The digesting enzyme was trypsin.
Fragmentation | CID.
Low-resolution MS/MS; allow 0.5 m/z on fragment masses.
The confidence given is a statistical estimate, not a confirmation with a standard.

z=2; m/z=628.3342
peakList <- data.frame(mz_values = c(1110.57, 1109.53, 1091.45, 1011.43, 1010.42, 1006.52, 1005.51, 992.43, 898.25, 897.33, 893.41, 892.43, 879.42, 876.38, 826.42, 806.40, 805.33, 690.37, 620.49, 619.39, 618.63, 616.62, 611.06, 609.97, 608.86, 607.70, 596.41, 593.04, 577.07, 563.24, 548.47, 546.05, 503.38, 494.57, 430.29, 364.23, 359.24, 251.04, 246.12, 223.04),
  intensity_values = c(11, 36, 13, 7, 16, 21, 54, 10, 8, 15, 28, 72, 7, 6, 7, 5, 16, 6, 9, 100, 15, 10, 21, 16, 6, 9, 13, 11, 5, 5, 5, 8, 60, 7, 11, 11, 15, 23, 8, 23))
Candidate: SYLSDM[Oxidation]LALVK (prob. 0.99)
Theoretical neutral mass: 1254.6530 Da
Mass error: +0.7 ppm
Share of listed intensity explained: 80%
Backbone bonds with an ion: 8 of 10
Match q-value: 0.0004
Stretches of unproven order: S1-Y2, M6-L7
Annotation:
246.12  y2
359.24  y3
430.29  y4
690.37  y6
805.33  y7
892.43  y8
1005.51  y9
503.38  y9^2
251.04  b2
364.23  b3
826.42  b7
897.33  b8
1010.42  b9
1109.53  b10
879.42  b8-H2O
992.43  b9-H2O
1091.45  b10-H2O
223.04  a2
619.39  precursor-H2O^2
806.40  y7 iso1
893.41  y8 iso1
898.25  b8 iso1
1006.52  y9 iso1
1011.43  b9 iso1
1110.57  b10 iso1